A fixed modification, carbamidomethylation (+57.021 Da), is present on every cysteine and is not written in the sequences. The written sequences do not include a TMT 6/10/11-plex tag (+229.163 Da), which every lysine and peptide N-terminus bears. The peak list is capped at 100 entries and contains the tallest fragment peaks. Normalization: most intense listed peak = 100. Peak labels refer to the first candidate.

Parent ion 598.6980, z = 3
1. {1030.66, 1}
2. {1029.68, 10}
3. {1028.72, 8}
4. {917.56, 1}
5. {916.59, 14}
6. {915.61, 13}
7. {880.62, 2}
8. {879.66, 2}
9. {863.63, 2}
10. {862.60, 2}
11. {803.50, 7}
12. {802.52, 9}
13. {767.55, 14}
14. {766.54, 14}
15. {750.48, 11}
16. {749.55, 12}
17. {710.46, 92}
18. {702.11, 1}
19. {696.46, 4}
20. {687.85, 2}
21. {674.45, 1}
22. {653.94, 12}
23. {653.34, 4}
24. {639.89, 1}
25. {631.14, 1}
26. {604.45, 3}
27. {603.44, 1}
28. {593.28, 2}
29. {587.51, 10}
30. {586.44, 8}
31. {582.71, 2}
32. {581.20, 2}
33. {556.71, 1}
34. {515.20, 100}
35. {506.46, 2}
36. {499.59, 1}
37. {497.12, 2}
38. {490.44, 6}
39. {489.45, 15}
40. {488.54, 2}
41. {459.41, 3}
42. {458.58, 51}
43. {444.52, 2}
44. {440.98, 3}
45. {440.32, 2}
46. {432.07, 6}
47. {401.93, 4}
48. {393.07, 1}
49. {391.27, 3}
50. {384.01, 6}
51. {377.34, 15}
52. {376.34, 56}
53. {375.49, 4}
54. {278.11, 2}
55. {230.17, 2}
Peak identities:
ion	m/z
y(1) +K	376.34
y(2) +I	489.45
y(4) +YN	766.54
y(4)++	384.01
y(5)++ +L	440.32
b(5)	802.52
b(5)++	401.93
b(6) +I	915.61
b(6)++	458.58
b(7) +L	1028.72
b(7)++	515.20
b(9)++ +YN	653.34
y(3)-NH3	586.44
y(4)-NH3	749.55
y(5)-NH3	862.60
b(8)-H2O++	587.51
y(1) iso1	377.34
y(2) iso1	490.44
Likeliest peptide: LTTEQILYNIK (99%)
Precursor mass error: +1.0 ppm
Bonds covered: 5 of 10
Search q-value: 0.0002
Protein match: Akirin-2 (AKIRIN2, Q53H80)
Protein positions: 76-86
Protein's organism: Homo sapiens
Residues the ladder does not order: L1-Q5, Y8-N9

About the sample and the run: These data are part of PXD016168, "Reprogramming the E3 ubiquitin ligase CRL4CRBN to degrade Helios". This one is from Homo sapiens. Sample details: run type: fraction series; strain: Jurkat; material: cells; health: T-cell acute lymphoblastic leukemia cell line; time: 4 hours; tmt channels: vehicle (DMSO) x3, ALV1 1 µM, ALV2 1 µM; fraction: 20. Enzymatic digestion was performed using trypsin. Fragment spectra were generated by CID and measured on Orbitrap Fusion Lumos. Fragment tolerance: 0.5 m/z.